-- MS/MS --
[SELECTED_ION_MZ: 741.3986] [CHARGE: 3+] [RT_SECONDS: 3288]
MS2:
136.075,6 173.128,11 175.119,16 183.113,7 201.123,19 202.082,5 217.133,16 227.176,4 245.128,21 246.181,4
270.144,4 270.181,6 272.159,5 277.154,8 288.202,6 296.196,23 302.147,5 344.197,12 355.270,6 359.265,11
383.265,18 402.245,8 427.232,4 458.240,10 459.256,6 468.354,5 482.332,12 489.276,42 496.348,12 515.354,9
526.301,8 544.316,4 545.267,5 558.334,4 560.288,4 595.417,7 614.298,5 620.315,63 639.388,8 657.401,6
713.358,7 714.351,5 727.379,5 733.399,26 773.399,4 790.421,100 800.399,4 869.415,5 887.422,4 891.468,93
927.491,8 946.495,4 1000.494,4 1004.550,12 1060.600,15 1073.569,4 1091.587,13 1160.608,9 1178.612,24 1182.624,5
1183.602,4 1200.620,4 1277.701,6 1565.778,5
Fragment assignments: [(175.119, "y1"), (288.202, "y2"), (402.245, "y3"), (489.276, "y4"), (620.315, "y5"), (733.399, "y6"), (790.421, "y7"), (891.468, "y8"), (1004.550, "y9"), (1091.587, "y10"), (1178.612, "y11"), (1277.701, "y12"), (1565.778, "y15"), (201.123, "b2"), (558.334, "b5"), (657.401, "b6"), (302.147, "y5-NH3^2+"), (773.399, "y7-NH3"), (1073.569, "y10-H2O"), (1160.608, "y11-H2O"), (183.113, "b2-H2O"), (296.196, "b3-H2O"), (639.388, "b6-H2O"), (927.491, "b9-H2O"), (1200.620, "b12-H2O"), (173.128, "a2"), (202.082, "internal-NS"), (217.133, "internal-PF-CO"), (245.128, "internal-PF"), (272.159, "internal-LTG"), (344.197, "internal-PFV"), (458.240, "internal-PFVN"), (545.267, "internal-PFVNS")]
Top candidate: ISLPFVNSSVSSLTGLMSNIR 0.99
PTMs: none
Monoisotopic mass: 2221.1777 Da
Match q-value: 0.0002
Measured neutral mass: 2221.174 Da
Order not fixed by the main ion series: I1-S2, L3-F5, N7-S9

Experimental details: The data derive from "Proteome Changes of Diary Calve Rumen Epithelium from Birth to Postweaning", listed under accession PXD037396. The sample is from Bos taurus. Experimental condition: strain: Holstein; material: rumen epithelium. Proteolysis was carried out with trypsin. Acquisition: HCD on Q Exactive HF.